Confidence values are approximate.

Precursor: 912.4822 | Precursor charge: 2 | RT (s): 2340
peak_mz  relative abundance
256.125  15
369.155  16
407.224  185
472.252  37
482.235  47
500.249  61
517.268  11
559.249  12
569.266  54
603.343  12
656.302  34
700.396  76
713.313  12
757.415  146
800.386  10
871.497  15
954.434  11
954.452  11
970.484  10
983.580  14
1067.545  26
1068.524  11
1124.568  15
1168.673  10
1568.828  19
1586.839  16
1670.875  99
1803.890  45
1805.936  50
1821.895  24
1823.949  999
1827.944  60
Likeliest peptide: GPTMLS(-h2o)SGQLIGPPVPYK - 50%; else GPTMLSS(-h2o)GQLIGPPVPYK - 40%
Precursor neutral mass: 1822.950 Da
Ions assigned, taking the likeliest candidate: {"256.125": "b3", "369.155": "b4-H2O", "407.224": "y3", "472.252": "a5", "482.235": "b5-H2O", "500.249": "b5", "569.266": "b6", "603.343": "y5", "656.302": "b7", "700.396": "y6", "713.313": "b8", "757.415": "y7", "954.452": "b10", "983.580": "y9", "1067.545": "b11", "1124.568": "b12", "1168.673": "y11", "1568.828": "y15", "1823.949": "prec"}

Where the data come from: The sample was obtained from Neocapritermes taracua. The study determines the structure of the native blue laccase BP76 that termite workers store externally for suicidal colony defence. A single LC-MS/MS run of digested purified protein was used to characterise the modification product of a K189–C292 crosslink and to confirm suspected sequence mutations. The sample: material: purified blue laccase BP76 protein; extract: LysC and trypsin digest. Digest: trypsin. MS instrument: timsTOF SCP.